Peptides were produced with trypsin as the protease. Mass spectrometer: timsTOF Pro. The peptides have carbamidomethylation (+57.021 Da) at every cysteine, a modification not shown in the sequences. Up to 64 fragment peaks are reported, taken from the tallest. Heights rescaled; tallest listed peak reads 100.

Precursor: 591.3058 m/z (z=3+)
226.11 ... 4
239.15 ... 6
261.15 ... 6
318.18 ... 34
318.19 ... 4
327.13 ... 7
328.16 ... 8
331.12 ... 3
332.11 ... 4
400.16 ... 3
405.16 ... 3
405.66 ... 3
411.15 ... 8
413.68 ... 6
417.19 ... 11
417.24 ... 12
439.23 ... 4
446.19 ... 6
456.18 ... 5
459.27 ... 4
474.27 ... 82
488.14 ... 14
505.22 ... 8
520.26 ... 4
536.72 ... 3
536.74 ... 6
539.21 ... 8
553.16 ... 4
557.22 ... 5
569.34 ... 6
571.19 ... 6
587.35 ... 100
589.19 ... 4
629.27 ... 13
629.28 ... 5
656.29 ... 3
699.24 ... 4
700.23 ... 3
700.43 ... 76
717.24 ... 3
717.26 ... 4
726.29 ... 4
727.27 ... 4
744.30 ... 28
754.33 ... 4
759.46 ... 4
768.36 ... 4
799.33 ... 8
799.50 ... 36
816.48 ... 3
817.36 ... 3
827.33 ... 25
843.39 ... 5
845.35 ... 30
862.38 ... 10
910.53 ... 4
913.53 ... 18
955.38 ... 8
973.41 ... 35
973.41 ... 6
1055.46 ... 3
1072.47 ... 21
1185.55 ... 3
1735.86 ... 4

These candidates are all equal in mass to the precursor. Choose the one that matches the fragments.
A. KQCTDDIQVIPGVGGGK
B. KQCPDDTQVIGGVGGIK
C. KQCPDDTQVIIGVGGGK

KQCPDDTQVIIGVGGGK, candidate C. Matched b and y ions by option: 5 for A, 11 for B and 15 for C.

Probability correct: 0.99
Peak identities:
239.15	b2-H2O
261.15	y3
318.18	y4
332.11	int. DDT
400.16	b3-NH3
417.19	b3
417.24	y5
474.27	y6
488.14	int. CPDD
536.74	b9++
557.22	int. PDDTQ
587.35	y7
629.27	b5
656.29	int. PDDTQV
700.43	y8
726.29	b6-H2O
727.27	b6-NH3
744.30	b6
799.50	y9
827.33	b7-H2O
845.35	b7
910.53	y10-NH3
955.38	b8-H2O
973.41	b8
1055.46	b9-NH3
1072.47	b9
1185.55	b10